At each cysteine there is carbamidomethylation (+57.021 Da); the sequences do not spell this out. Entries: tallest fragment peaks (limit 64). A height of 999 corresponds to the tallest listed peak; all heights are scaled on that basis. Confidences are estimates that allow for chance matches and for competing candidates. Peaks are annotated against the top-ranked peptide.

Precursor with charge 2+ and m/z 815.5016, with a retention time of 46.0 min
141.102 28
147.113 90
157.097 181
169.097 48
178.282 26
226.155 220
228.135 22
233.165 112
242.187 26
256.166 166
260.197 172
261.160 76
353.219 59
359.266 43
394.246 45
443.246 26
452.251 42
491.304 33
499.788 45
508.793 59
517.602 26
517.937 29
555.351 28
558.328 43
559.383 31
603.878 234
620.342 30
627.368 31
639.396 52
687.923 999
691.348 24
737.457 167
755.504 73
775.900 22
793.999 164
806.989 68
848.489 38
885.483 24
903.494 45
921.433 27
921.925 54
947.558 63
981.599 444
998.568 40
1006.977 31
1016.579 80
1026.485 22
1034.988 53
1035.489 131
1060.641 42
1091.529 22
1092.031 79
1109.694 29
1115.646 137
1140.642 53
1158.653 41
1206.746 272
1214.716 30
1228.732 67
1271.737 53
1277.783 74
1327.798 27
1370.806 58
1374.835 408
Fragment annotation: 141.10 int PA-28 | 147.11 y1 | 157.10 b1 | 169.10 int PA | 226.16 int PK | 242.19 y2-18 | 256.17 b2 | 260.20 y2 | 353.22 b3 | 359.27 y3 | 394.25 int PAPK | 452.25 int PKPE | 491.30 y9^2 | 555.35 y10^2 | 559.38 y5 | 603.88 y11^2 | 620.34 int PAPKPE | 627.37 b12-18^2 | 639.40 y12^2 | 687.92 y13^2 | 737.46 y14^2 | 755.50 y7 | 806.99 precursor-17^2 | 981.60 y9 | 1109.69 y10 | 1140.64 b11-18 | 1158.65 b11 | 1206.75 y11 | 1271.74 b12 | 1277.78 y12 | 1370.81 b13 | 1374.84 y13
Ranked matches:
* [Carbamyl]-IVPAPKPEPVSLVLK | 0.85
Modified residues: carbamylation on the N-terminus
Theoretical neutral mass: 1628.9865 Da
Precursor error: +1.3 ppm
Matched intensity: 72%
Cleavages seen: 12 of 14
Neutral mass: 1628.989 Da

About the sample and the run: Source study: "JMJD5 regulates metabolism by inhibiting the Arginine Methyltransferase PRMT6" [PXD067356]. Organisms in this study: Homo sapiens and Mus musculus. Sample conditions: genotype: JMJD5 wild type. Digestion enzyme: trypsin. The mass spectrometer used was Orbitrap Fusion Lumos, with HCD as the fragmentation method.